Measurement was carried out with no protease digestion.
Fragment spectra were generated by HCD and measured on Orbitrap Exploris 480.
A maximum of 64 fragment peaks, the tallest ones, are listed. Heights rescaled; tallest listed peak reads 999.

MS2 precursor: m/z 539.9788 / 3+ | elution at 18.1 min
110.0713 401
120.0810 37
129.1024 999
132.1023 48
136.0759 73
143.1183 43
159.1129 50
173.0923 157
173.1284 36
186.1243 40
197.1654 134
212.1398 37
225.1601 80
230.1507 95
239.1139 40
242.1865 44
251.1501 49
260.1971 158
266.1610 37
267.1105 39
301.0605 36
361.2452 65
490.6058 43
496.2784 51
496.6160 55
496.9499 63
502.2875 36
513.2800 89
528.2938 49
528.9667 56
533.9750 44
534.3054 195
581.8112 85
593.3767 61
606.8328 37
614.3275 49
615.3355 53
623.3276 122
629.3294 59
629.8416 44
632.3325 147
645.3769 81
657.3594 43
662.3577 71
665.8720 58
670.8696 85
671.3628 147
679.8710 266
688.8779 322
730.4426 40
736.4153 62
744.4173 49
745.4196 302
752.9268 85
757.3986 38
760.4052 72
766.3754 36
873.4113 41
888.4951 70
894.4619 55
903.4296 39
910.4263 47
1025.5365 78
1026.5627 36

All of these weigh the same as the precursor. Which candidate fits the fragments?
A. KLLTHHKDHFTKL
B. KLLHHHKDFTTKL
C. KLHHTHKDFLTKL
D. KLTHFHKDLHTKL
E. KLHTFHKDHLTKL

A: KLLTHHKDHFTKL. Per candidate, the matched b and y ions number 15 for A, 8 for B, 8 for C, 8 for D and 8 for E.

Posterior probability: 99%
Fragment annotation:
imm. H 110.0713
imm. F 120.0810
y1 132.1023
internal TK-H2O 212.1398
b2-NH3 225.1601
internal TK 230.1507
internal TH 239.1139
b2 242.1865
y2 260.1971
internal HK 266.1610
y3 361.2452
y8²⁺ 513.2800
precursor-H2O³⁺ 533.9750
precursor-NH3³⁺ 534.3054
y9²⁺ 581.8112
b5 593.3767
y10-H2O²⁺ 623.3276
y10²⁺ 632.3325
y5 645.3769
b11-H2O²⁺ 670.8696
b11-NH3²⁺ 671.3628
b11²⁺ 679.8710
y11²⁺ 688.8779
b6 730.4426
y12-H2O²⁺ 736.4153
y12²⁺ 745.4196
y6 760.4052
y7 888.4951